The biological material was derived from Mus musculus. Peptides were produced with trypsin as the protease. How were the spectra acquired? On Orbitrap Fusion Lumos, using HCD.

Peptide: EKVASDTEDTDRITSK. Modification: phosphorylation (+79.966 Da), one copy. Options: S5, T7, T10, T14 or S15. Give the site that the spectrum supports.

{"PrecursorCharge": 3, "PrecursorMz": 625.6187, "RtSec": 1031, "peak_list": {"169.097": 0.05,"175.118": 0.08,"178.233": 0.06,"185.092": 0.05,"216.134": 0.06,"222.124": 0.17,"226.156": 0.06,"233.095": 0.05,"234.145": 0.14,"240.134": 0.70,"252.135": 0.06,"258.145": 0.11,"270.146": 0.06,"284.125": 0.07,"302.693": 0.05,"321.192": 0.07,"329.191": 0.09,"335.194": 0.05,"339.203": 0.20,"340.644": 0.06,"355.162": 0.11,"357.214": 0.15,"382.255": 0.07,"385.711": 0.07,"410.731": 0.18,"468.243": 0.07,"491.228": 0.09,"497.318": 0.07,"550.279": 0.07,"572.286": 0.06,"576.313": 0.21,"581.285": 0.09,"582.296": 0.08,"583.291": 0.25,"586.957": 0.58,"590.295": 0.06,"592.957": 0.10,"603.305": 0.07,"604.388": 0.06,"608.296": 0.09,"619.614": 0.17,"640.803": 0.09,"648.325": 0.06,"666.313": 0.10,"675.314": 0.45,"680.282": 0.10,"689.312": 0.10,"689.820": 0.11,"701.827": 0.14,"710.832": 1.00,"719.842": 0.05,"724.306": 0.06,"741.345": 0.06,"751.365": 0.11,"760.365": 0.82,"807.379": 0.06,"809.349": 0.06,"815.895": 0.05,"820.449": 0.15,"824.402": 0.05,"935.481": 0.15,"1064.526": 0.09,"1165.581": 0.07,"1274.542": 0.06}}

The assignment to S5 agrees with y10²⁺ at 583.291, y11²⁺ at 640.803 and y10 at 1165.581, while the assignment to T7 does not. What is seen for y7²⁺ at 410.731, y10²⁺ at 583.291 and y8 at 935.481 fits S5 and does not fit T10. Ion(s) y7²⁺ at 410.731, y10²⁺ at 583.291 and y8 at 935.481: match for S5, no match for T14. The peptide is EKVAS[+79.9663]DTEDTDRITSK, with the modification on S5.

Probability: 0.99
Peak labels:
m/z 216.134: y2-H2O
m/z 234.145: y2
m/z 240.134: b2-H2O
m/z 258.145: b2
m/z 302.693: y5²⁺
m/z 335.194: y3
m/z 339.203: b3-H2O
m/z 357.214: b3
m/z 410.731: y7²⁺
m/z 468.243: y8²⁺
m/z 583.291: y10²⁺
m/z 592.957: prec-H3PO4³⁺
m/z 619.614: prec-H2O³⁺
m/z 640.803: y11²⁺
m/z 675.314: y12-H3PO4²⁺
m/z 710.832: y13-H3PO4²⁺
m/z 724.306: y12²⁺
m/z 760.365: y14-H3PO4²⁺
m/z 809.349: y14²⁺
m/z 820.449: y7
m/z 935.481: y8
m/z 1064.526: y9
m/z 1165.581: y10